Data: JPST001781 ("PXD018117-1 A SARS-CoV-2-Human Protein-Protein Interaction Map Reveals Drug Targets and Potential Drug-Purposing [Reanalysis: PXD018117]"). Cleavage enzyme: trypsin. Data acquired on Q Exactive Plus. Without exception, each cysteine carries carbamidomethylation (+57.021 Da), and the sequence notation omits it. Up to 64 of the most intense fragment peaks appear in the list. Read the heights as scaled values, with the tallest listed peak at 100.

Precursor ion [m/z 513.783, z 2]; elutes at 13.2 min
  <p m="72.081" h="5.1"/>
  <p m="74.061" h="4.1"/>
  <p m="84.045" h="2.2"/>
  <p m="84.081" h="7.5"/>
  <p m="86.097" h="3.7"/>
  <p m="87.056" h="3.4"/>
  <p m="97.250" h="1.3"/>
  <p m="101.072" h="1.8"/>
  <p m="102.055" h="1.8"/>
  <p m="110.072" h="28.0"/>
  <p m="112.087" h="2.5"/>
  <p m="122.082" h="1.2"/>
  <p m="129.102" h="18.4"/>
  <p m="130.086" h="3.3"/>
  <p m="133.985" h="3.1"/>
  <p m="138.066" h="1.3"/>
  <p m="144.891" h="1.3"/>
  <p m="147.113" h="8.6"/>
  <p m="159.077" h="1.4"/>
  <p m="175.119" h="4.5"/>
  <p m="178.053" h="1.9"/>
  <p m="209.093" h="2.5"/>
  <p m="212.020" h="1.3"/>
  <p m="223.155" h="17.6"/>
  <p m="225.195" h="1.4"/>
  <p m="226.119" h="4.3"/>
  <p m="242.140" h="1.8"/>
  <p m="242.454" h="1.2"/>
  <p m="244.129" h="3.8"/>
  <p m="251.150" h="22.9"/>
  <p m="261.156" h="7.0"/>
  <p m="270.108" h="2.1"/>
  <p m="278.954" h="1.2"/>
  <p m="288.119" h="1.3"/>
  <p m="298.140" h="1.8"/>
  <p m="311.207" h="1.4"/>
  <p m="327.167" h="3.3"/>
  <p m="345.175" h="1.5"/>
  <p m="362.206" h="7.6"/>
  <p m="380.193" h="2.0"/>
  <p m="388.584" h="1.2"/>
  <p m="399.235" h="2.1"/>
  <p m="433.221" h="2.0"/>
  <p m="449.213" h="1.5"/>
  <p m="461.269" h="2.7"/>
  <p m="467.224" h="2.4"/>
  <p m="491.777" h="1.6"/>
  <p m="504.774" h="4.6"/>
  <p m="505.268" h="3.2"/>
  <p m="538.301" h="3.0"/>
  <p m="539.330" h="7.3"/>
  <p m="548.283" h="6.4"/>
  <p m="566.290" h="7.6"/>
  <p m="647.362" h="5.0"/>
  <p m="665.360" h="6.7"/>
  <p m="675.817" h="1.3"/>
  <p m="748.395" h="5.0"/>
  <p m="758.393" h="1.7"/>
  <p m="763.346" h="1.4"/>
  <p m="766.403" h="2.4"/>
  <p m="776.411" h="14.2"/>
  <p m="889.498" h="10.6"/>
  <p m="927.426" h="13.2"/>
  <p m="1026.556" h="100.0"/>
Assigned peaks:
y1	147.113
y2	261.156
y3	362.206
y4	461.269
y6	647.362
y7	776.411
y8	889.498
b2	251.150
b3	380.193
b4	467.224
b5	566.290
b6	665.360
b7	766.403
y1-H2O	129.102
y1-NH3	130.086
y2-NH3	244.129
y3-NH3	345.175
y7-H2O	758.393
b4-H2O	449.213
b5-H2O	548.283
b7-H2O	748.395
a2	223.155
a5	538.301
p-H2O++	504.774
p-NH3++	505.268
p	1026.556
immonium V	72.081
immonium T	74.061
immonium E-H2O	84.045
immonium K-NH3	84.081
immonium L/I	86.097
immonium N	87.056
immonium E	102.055
immonium H	110.072
Top candidate: HLESVVTNK (prob. 99%)
PTMs: none
Chemical formula: C44H75N13O15
Theoretical neutral mass: 1025.5506 Da
Share of listed intensity explained: 82%
Cleavages seen: 8 of 8
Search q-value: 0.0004
Neutral mass: 1025.551 Da
Stretches of unproven order: none